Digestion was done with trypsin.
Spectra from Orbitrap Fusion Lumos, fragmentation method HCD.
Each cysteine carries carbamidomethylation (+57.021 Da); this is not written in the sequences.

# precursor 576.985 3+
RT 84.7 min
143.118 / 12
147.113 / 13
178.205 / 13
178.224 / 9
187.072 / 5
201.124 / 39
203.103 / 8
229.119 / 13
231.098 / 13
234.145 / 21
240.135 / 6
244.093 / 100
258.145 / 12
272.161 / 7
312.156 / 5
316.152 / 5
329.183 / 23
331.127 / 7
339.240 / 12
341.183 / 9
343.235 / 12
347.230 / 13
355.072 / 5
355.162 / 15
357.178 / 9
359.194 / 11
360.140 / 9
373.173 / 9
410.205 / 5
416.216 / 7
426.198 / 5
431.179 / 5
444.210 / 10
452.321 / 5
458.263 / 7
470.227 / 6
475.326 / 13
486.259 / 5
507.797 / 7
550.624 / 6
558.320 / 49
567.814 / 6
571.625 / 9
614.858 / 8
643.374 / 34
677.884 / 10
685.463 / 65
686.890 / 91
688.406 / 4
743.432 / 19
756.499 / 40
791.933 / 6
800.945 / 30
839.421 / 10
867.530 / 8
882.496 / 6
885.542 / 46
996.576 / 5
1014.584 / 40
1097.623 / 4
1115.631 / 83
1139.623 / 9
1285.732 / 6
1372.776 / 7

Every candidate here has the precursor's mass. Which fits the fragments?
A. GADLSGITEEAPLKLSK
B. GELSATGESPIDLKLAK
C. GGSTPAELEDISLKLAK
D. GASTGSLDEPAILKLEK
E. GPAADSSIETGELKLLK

A, i.e. GADLSGITEEAPLKLSK. Matched fragment ions of the b and y series: 22 for A, 3 for B, 2 for C, 3 for D and 2 for E.

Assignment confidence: 0.99
Fragment annotation: y1 at 147.113, int(AD) at 187.072, int(LS) at 201.124, int(TE-CO) at 203.103, int(DL) at 229.119, int(TE) at 231.098, y2 at 234.145, int(LSG-H2O) at 240.135, b3 at 244.093, int(LSG) at 258.145, int(GIT) at 272.161, int(DLS) at 316.152, a4 at 329.183, int(PLK) at 339.240, y6²⁺ at 343.235, y3 at 347.230, b4 at 357.178, int(SGIT) at 359.194, int(TEE) at 360.140, int(DLSG) at 373.173, a5 at 416.216, b5-H2O at 426.198, int(TEEA) at 431.179, b5 at 444.210, int(PLKL) at 452.321, y4 at 475.326, y9²⁺ at 507.797, y10²⁺ at 558.320, y11²⁺ at 614.858, y12²⁺ at 643.374, y13-H2O²⁺ at 677.884, y6 at 685.463, y13²⁺ at 686.890, y14²⁺ at 743.432, y7 at 756.499, y15²⁺ at 800.945, y8-H2O at 867.530, y8 at 885.542, y9-H2O at 996.576, y9 at 1014.584, y10-H2O at 1097.623, y10 at 1115.631, y12 at 1285.732, y13 at 1372.776